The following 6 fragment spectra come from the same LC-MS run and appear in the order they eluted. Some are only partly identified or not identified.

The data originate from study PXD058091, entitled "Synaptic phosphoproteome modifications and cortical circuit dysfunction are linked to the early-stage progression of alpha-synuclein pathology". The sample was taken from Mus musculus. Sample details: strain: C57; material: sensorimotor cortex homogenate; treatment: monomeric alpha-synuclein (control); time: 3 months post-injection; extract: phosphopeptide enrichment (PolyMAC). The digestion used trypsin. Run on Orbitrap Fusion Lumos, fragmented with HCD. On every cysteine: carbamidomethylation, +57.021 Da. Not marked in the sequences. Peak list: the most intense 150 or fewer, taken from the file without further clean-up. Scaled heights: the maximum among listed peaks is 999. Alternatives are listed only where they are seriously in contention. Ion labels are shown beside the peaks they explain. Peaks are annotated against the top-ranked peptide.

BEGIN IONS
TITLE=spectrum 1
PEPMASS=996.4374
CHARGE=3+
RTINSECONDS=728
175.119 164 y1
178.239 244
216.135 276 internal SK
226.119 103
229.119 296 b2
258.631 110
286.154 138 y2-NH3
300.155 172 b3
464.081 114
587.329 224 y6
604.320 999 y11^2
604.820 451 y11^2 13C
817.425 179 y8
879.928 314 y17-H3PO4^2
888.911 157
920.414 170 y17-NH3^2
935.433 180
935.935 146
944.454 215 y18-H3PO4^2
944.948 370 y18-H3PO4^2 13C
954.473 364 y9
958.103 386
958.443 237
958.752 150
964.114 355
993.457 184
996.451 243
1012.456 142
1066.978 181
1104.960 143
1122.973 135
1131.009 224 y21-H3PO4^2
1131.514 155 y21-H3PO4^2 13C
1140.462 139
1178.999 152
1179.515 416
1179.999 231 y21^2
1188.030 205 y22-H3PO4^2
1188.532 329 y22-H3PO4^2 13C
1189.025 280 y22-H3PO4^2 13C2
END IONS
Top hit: IDASKNEEDEGHSNSS(ph)PRHTEAAAAQR, probability 0.80; else IDASKNEEDEGHS(ph)NSSPRHTEAAAAQR, probability 0.05
Positional isomers that this scan does not fully resolve.
Species: Mus musculus

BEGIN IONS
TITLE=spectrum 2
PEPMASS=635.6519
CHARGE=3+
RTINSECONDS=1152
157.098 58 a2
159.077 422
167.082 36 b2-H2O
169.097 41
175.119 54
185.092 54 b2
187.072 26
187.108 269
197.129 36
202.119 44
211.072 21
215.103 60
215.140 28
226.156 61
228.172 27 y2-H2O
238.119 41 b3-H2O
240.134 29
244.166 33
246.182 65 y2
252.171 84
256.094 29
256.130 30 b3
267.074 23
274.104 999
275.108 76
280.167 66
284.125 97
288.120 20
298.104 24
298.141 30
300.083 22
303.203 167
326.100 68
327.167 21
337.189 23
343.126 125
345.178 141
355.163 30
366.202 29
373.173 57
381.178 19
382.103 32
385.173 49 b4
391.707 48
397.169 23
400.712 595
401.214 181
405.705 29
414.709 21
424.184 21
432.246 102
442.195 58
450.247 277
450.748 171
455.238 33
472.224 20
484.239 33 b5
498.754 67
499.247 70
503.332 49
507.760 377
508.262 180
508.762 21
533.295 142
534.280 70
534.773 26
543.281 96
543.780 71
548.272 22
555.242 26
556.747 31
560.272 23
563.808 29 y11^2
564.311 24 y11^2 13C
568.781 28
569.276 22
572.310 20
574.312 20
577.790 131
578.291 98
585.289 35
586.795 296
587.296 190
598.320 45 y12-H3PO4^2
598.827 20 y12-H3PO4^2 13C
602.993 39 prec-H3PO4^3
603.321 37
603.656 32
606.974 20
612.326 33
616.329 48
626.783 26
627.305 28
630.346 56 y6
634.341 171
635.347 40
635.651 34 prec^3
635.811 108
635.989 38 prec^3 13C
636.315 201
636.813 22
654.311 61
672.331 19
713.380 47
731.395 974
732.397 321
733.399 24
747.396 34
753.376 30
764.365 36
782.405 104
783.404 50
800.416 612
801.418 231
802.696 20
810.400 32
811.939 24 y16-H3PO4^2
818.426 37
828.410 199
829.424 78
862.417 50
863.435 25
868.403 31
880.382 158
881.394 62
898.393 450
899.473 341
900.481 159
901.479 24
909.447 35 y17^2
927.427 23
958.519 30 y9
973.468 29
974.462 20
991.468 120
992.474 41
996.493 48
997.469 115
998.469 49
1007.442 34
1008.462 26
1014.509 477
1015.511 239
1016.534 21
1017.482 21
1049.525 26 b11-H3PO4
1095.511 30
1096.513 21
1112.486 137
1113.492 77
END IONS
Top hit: SPAEVKS(ph)PAEAKSPAEVK, probability 0.85
Modifications: phosphorylation on S7; Backbone bonds with an ion: 9 of 17; Species: Mus musculus; Stretches of unproven order: K6-S7, P8-A9, E10-K12, S13-E16, V17-K18

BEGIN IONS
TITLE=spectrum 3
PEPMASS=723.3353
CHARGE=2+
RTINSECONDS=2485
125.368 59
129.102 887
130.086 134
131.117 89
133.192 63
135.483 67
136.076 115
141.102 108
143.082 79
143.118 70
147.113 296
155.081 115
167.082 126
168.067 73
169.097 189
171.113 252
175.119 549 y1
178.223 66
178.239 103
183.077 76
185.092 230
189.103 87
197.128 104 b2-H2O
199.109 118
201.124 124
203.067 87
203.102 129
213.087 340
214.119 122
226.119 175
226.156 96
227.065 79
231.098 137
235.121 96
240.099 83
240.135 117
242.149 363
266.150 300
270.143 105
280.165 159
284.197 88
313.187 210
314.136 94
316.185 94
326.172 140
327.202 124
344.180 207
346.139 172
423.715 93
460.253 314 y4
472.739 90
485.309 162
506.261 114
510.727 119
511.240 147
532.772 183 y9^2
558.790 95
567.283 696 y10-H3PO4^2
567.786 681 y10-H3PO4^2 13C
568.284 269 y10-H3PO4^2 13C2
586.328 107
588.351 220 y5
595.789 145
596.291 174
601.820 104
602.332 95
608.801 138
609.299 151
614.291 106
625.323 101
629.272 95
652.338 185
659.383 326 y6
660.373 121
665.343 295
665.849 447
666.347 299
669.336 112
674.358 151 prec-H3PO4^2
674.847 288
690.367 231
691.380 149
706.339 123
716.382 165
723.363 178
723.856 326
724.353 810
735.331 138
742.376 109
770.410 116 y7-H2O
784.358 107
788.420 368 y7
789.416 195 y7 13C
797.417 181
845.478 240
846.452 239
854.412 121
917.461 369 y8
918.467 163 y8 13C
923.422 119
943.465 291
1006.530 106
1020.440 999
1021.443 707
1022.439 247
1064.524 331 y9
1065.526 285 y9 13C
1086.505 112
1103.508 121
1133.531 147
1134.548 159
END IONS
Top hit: ITS(ph)FEEAKGLDR, probability 0.75; else IT(ph)SFEEAKGLDR, probability 0.10
Positional isomers that this scan does not fully resolve.
Species: Mus musculus

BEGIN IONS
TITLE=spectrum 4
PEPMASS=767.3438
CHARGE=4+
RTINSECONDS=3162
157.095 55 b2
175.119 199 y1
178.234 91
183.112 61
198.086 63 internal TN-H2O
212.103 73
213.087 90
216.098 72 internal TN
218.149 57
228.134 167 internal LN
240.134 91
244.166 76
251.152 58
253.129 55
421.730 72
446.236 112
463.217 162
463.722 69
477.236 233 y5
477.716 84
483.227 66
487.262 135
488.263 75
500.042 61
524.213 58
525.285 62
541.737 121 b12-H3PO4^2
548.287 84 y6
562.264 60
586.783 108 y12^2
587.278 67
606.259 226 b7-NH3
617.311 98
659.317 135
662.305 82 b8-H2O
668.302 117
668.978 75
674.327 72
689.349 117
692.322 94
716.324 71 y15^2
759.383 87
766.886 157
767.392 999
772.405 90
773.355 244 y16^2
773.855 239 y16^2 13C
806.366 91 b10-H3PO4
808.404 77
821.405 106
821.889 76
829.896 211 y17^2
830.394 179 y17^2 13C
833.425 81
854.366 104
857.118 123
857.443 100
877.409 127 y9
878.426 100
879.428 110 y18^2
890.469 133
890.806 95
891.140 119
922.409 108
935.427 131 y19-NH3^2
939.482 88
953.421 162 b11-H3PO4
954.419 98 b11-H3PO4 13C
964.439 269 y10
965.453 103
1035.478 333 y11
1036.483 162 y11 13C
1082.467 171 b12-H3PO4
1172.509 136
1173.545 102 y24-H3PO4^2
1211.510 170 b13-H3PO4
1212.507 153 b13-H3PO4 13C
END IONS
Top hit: VGGTNHGGGS(ph)FEEVLNSTAHASSQNASAGSR, probability 0.60; else VGGT(ph)NHGGGSFEEVLNSTAHASSQNASAGSR, probability 0.35
Positional isomers that this scan does not fully resolve.
Species: Mus musculus

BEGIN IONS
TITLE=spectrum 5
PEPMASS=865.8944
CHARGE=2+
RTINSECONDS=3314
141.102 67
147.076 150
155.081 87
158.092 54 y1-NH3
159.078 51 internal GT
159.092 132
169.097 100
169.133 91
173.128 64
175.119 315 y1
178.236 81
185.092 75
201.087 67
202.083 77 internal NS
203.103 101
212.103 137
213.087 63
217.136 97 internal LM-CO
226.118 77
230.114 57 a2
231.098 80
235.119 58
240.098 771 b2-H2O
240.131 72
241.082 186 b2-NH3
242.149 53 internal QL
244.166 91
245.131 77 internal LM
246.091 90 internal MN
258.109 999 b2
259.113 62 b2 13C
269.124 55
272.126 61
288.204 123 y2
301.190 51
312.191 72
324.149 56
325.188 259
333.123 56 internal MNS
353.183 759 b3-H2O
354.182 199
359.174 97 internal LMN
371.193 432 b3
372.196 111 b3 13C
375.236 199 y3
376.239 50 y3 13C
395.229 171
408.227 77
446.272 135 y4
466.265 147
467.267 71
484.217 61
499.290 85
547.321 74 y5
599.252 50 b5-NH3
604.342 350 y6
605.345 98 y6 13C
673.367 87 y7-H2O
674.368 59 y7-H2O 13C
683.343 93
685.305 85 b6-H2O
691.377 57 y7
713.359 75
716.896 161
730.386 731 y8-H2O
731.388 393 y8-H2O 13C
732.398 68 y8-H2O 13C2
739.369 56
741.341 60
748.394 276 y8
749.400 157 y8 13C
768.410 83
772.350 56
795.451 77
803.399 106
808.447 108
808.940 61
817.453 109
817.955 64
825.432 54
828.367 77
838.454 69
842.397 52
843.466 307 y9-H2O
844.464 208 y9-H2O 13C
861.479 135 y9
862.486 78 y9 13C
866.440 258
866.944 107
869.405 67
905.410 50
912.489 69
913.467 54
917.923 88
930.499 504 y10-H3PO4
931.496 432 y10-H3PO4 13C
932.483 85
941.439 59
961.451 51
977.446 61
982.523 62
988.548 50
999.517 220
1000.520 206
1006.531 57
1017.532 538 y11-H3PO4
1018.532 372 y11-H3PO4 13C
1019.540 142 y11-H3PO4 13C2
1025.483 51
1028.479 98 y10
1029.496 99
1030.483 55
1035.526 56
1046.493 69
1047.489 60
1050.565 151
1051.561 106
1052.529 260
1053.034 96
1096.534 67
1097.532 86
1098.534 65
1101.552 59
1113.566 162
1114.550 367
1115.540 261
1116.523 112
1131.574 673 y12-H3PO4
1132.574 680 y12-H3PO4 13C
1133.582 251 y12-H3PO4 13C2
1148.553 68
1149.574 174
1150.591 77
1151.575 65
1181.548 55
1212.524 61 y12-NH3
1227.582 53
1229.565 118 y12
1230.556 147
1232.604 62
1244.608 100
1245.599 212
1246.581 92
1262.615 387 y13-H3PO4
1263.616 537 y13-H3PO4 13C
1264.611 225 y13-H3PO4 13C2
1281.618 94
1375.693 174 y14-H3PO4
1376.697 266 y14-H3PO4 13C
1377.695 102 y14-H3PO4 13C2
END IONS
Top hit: EQLMNSS(ph)LGSGTASLR, probability 0.60; else EQLMNSSLGS(ph)GTASLR, probability 0.40
Positional isomers that this scan does not fully resolve.
Species: Mus musculus

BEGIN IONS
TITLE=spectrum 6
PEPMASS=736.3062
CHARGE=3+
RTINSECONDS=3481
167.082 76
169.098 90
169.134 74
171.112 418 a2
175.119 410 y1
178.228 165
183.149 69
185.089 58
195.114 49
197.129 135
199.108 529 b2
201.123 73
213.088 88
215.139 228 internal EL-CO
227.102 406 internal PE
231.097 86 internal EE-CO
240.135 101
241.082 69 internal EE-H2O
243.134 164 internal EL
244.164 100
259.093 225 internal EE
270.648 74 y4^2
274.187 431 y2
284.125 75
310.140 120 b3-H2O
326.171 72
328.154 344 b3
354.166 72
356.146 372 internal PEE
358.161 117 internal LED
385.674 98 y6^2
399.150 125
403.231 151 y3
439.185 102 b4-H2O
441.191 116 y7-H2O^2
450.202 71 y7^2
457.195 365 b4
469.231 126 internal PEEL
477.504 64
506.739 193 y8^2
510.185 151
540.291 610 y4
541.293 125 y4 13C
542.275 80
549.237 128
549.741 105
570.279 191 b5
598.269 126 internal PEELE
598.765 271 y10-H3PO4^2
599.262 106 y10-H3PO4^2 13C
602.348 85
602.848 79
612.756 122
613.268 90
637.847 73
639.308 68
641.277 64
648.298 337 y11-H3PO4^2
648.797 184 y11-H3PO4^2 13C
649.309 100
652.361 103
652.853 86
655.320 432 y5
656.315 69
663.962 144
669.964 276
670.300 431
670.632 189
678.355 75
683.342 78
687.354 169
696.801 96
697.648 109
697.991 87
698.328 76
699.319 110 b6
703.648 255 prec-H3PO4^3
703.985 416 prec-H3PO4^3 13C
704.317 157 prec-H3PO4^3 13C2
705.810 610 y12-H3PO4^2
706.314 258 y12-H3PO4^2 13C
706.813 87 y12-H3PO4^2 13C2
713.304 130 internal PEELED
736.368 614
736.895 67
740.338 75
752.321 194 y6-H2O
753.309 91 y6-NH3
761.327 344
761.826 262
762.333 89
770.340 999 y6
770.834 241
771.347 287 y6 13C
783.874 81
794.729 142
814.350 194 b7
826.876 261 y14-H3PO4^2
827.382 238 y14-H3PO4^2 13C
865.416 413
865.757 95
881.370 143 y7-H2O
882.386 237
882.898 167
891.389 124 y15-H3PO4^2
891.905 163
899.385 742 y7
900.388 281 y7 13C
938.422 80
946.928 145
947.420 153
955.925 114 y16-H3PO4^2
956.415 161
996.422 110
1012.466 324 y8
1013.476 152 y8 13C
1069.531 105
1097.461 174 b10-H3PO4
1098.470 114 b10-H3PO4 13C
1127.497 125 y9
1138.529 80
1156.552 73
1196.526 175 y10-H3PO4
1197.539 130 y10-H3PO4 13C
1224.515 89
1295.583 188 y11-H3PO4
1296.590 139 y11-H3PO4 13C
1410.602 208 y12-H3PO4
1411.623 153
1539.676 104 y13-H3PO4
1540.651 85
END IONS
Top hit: TPEELEDVS(ph)DLEDDHEVR, probability 0.99
Modifications: phosphorylation on S9; Backbone bonds with an ion: 15 of 17; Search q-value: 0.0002; Species: Mus musculus; Stretches of unproven order: T1-P2, V8-S9